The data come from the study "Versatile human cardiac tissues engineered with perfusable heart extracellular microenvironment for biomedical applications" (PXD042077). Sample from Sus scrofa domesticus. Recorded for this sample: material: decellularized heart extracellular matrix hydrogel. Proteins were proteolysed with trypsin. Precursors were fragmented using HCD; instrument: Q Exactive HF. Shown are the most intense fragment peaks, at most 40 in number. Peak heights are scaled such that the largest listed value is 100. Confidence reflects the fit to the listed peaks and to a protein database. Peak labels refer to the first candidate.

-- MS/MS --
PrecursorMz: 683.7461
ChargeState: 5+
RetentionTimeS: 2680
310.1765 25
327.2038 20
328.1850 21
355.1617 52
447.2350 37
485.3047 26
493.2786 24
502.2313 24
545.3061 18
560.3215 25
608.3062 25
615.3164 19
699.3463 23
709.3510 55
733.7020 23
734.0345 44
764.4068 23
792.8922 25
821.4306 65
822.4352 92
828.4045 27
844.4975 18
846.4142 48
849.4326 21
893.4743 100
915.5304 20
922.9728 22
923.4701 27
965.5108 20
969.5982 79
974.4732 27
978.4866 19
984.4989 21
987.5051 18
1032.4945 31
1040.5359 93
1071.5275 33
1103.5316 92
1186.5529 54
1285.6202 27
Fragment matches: y2 +YK (310.1765) | y3 +H (447.2350) | y4 +L (560.3215) | y6 +GF (764.4068) | y7 +G (821.4306) | y8 +Y (984.4989) | y9 +S (1071.5275) | y10 +D (1186.5529) | y11 +V (1285.6202) | y14²⁺ +GNK (792.8922) | y15²⁺ +L (849.4326) | y16²⁺ +F (922.9728) | y19³⁺ +PEQ (733.7020) | b6 (699.3463) | b7 +F (846.4142) | b8 +W (1032.4945) | b9 +A (1103.5316) | y17-NH3²⁺ (978.4866) | b7-H2O (828.4045) | PEQ internal (355.1617) | PEQF internal (502.2313) | PEQFL internal (615.3164) | y19³⁺ iso1 (734.0345) | y16²⁺ iso1 (923.4701)
Best candidate: FLVHDSFWALPEQFLGNKVDSYGGFLHYK
Certainty: 0.99
Modifications: none
Theoretical neutral mass: 3413.6873 Da
Intensity explained: 55%
Bonds covered: 17 of 28
Precursor neutral mass: 3413.694 Da